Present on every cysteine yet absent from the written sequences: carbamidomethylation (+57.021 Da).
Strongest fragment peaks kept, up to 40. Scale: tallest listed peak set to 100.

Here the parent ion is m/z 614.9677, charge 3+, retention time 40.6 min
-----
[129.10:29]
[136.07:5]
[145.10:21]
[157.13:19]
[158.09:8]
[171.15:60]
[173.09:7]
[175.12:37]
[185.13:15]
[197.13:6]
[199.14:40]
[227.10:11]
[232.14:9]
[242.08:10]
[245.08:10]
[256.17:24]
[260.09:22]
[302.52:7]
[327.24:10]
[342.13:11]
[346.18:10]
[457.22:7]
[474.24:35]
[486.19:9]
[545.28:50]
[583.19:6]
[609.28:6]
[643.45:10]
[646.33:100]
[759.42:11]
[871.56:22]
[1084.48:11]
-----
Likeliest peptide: VVGVDPESGDEITAQNGR (prob. 0.99)
Modifications: none
Formula: C75H123N23O31
Mass error: +3.1 ppm
Matched intensity: 77%
Bonds covered: 9 of 17
Residues the ladder does not order: V4-E11
Identified fragments:
175.12	y1
232.14	y2
346.18	y3
474.24	y4
545.28	y5
646.33	y6
759.42	y7
199.14	b2
256.17	b3
1084.48	b11
158.09	y1-NH3
457.22	y4-NH3
171.15	a2
145.10	int. TA-CO
173.09	int. TA
227.10	int. PE
242.08	int. SGD-H2O
245.08	int. DE
260.09	int. SGD
342.13	int. DPE

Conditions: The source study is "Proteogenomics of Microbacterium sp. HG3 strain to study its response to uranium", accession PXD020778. Species sampled: Microbacterium sp. Sample conditions: strain: HG3. Peptides were generated by digestion with trypsin. Instrument for these spectra: Q Exactive HF.